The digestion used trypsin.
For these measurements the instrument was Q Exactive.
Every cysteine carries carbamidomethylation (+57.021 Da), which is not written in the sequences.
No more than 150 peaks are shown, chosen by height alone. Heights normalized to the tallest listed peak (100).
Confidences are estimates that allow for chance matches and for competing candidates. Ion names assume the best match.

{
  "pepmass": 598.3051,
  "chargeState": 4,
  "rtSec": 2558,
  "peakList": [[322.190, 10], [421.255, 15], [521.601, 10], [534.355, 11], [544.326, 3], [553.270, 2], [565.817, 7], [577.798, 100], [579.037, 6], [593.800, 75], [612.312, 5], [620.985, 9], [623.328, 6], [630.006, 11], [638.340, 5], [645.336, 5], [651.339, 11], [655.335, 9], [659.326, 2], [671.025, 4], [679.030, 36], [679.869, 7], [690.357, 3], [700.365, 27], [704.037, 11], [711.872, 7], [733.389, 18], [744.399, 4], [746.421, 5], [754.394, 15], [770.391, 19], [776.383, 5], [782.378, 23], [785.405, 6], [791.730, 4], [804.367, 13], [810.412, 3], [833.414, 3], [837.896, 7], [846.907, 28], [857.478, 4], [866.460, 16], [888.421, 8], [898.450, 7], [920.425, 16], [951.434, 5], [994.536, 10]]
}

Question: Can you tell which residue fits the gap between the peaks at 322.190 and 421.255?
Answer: The peaks are 99.065 apart, matching valine (V) with residue mass 99.068.

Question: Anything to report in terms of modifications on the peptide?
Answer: Yes. Mods: deamidation on N9 and oxidation on M14.

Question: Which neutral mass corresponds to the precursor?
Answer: With 1.00728 as the proton mass, (m/z − 1.00728) × 4 = 2389.191 Da.

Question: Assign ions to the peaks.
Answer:
m/z 322.190: y2
m/z 421.255: y3
m/z 810.412: y6
m/z 655.335: y10++
m/z 711.872: y11++
m/z 785.405: y12++
m/z 898.450: y14++
m/z 651.339: y15+++
m/z 700.365: y16+++
m/z 733.389: b11++
m/z 690.357: b16+++
m/z 746.421: y6-CH4SO
m/z 623.328: y10-CH4SO++
m/z 679.869: y11-CH4SO++
m/z 866.460: y14-CH4SO++
m/z 804.367: b6-NH3
m/z 951.434: b7-NH3
m/z 782.378: b12-NH3++
m/z 846.907: b13-NH3++
m/z 920.425: b14-NH3++
m/z 593.800: precursor-H2O++++

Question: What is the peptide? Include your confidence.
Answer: QYFRPEFLN(deam)RLDEM(ox)IVFR (0.95)